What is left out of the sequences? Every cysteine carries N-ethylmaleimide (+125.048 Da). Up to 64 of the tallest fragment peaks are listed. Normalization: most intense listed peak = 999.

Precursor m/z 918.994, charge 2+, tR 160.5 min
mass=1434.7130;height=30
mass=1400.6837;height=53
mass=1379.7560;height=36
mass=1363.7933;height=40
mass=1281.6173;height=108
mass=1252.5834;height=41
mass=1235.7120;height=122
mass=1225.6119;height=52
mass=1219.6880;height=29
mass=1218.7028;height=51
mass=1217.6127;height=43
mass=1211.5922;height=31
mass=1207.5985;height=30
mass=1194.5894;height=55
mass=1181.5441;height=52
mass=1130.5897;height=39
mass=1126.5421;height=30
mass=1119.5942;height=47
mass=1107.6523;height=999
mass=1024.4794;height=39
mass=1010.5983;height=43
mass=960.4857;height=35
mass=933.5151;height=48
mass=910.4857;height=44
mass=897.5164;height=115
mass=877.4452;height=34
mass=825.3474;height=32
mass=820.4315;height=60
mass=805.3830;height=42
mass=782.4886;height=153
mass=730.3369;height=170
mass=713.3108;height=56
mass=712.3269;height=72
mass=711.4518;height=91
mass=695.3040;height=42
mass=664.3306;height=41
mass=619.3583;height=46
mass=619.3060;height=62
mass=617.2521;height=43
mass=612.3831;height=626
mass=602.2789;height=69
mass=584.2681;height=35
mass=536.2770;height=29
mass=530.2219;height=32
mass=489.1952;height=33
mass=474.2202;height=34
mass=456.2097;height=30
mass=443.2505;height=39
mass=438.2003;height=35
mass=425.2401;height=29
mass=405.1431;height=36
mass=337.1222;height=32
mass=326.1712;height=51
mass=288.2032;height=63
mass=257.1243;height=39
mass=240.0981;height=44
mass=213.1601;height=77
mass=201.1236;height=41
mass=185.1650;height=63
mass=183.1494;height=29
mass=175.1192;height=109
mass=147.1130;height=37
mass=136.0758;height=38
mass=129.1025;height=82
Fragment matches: 175.1192 y_1 | 288.2032 y_2 | 612.3831 y_5 | 711.4518 y_6 | 782.4886 y_7 | 897.5164 y_8 | 1010.5983 y_9 | 1107.6523 y_10 | 1235.7120 y_11 | 201.1236 b_2 | 474.2202 b_5 | 602.2789 b_6 | 730.3369 b_7 | 1126.5421 b_11 | 1225.6119 b_12 | 456.2097 b_5-H2O | 584.2681 b_6-H2O | 712.3269 b_7-H2O | 713.3108 b_7-NH3 | 1207.5985 b_12-H2O | 910.4857 parent-NH3^2+ | 257.1243 int. QQ | 326.1712 int. PLD
Peptide: LSGSEQQPLDAVPNIIR
ID confidence: 99%
Modifications: none
Calculated mass: 1835.9741 Da
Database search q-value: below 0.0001
Source protein: Huntingtin interacting protein 1 (Hip1, Q8MQJ8)
Probable second peptide in the scan: VLETLSGLM[Oxidation]NVQEM[Oxidation]IK/2 at m/z 918.97, with 147.1130 y_1 | 213.1601 b_2 | 443.2505 b_4 | 536.2770 y_4 | 664.3306 y_5 | 877.4452 y_7 | 1024.4794 y_8 | 1194.5894 y_10 | 1281.6173 y_11

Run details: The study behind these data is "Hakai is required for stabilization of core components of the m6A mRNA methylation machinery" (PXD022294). The sample originates from Drosophila melanogaster. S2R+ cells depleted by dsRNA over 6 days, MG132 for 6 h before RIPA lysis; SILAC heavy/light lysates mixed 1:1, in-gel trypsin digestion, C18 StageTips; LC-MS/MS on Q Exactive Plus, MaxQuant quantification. Sample details: strain: S2R+; material: cells; genotype: control knockdown (lacZ dsRNA). Proteolysis was carried out with trypsin. The instrument in this experiment was Q Exactive Plus; ions were fragmented by HCD.